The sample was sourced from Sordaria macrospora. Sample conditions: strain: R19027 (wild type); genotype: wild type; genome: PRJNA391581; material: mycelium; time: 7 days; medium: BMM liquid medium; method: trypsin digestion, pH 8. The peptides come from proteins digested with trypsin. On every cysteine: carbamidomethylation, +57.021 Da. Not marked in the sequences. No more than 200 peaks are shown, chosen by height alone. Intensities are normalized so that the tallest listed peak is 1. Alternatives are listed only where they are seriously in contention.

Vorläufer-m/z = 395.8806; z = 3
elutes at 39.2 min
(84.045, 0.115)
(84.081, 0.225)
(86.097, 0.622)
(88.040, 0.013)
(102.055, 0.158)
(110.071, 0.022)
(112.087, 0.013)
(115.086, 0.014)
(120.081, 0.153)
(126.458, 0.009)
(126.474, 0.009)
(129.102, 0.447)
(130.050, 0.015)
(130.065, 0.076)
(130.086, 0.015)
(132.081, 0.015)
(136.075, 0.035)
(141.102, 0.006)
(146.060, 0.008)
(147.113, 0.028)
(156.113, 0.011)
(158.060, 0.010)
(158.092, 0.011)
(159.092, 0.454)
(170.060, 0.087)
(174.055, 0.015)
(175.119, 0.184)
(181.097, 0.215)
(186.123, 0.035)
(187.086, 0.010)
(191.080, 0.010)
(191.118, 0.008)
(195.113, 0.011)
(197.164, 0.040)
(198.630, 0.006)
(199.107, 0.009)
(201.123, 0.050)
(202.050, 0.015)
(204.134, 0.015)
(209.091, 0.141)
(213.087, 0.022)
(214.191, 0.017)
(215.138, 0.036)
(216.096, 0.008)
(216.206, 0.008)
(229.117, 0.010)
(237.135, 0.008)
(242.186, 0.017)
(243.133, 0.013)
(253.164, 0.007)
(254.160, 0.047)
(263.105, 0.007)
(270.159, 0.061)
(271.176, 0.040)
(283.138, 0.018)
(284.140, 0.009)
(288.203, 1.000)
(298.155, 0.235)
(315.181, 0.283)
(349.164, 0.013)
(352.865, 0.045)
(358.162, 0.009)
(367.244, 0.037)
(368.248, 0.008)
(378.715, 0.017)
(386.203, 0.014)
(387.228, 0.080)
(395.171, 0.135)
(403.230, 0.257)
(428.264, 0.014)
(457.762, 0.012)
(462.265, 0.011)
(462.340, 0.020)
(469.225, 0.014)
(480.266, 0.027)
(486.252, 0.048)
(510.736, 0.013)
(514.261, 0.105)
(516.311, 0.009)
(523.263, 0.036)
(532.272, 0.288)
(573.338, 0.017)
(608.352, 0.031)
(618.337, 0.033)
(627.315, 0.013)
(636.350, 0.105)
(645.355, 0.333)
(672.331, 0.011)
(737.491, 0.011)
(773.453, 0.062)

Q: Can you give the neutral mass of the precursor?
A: (m/z − 1.00728) × 3 = 1184.620 Da.

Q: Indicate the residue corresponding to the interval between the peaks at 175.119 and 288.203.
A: The distance between the peaks is 113.084, which fits the residue mass of leucine or isoleucine (L/I), 113.084.

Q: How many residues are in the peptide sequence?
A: The peptide has 9 residues.

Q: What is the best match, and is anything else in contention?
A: {"EPWKIEDIR": "firm"}

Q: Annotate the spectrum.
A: 84.05 imm(E-H2O), 84.08 imm(K-NH3), 86.10 imm(L/I), 88.04 imm(D), 102.06 a1, 112.09 imm(R-NH3), 158.09 y1-NH3, 159.09 imm(W), 175.12 y1, 199.11 a2, 201.12 internal-DI-CO, 209.09 b2-H2O, 214.19 internal-KI-CO, 215.14 internal-IE-CO, 229.12 internal-DI, 242.19 internal-KI, 243.13 internal-IE, 271.18 y2-NH3, 284.14 internal-PW, 288.20 y2, 315.18 internal-WK, 352.87 y8+++, 358.16 internal-IED, 378.72 y6-NH3++, 386.20 y3-NH3, 387.23 y6++, 403.23 y3, 428.26 internal-WKI, 480.27 y7++, 486.25 internal-KIED, 514.26 y4-H2O, 523.26 b4-H2O, 532.27 y4, 636.35 b5-H2O, 645.36 y5, 773.45 y6